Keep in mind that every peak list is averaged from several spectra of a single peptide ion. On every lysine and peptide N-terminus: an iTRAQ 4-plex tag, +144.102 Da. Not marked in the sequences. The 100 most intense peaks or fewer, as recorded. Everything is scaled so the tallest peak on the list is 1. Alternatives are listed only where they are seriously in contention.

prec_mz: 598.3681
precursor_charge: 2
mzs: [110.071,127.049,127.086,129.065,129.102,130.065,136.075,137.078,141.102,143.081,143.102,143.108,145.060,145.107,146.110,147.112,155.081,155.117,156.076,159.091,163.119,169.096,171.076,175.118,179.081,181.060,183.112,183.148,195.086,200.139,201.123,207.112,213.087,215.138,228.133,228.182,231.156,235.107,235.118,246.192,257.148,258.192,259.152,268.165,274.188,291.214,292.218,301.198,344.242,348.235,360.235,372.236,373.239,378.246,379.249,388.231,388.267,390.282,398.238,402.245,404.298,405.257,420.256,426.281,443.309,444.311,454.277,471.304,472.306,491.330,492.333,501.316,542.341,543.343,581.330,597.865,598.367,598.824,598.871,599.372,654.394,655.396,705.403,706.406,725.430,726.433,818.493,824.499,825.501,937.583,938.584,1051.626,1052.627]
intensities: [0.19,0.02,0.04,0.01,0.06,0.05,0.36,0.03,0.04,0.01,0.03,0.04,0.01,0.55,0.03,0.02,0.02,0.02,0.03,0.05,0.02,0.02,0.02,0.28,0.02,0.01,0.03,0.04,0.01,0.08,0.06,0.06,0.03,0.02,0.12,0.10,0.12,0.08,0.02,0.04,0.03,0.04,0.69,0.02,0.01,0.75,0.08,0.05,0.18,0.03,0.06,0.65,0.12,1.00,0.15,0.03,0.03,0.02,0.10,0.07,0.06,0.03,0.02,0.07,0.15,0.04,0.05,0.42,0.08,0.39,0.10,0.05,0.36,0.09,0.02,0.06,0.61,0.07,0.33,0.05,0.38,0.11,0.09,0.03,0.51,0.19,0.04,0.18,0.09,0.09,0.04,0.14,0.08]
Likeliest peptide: NLVAYISK (very high)
PTMs: only the fixed ones
Chemical formula: C50[13C]6H94N12[15N]2O14
Monoisotopic mass: 1194.7216 Da
Share of listed intensity explained: 79%
Backbone bonds with an ion: 7 of 7
Order not fixed by the main ion series: none
Peak identities: 378.246 (y2), 291.214 (y1), 259.152 (b1), 372.236 (b2), 598.367 (p^2), 145.107 (intact tag), 725.430 (y5), 471.304 (b3), 491.330 (y3), 654.394 (y4), 542.341 (b4), 136.075 (immonium Y), 598.871 (p^2 isotope), 726.433 (y5 isotope), 344.242 (a2), 824.499 (y6), 379.249 (y2 isotope), 443.309 (a3), 231.156 (a1), 373.239 (b2 isotope), 655.396 (y4 isotope), 492.333 (y3 isotope), 705.403 (b5), 825.501 (y6 isotope), 543.343 (b4 isotope), 937.583 (y7), 292.218 (y1 isotope), 235.107 (int AY), 472.306 (b3 isotope), 201.123 (int IS), 207.112 (int AY-CO), 360.235 (y2-H2O), 599.372 (p^2 2nd isotope), 454.277 (b3-NH3), 938.584 (y7 isotope), 818.493 (b6), 444.311 (a3 isotope), 706.406 (b5 isotope), 146.110 (intact tag isotope), 183.112 (int IS-H2O), 137.078 (immonium Y isotope), 274.188 (y1-NH3)

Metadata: Organism(s): Plasmodium falciparum. Precursor fragmentation: HCD.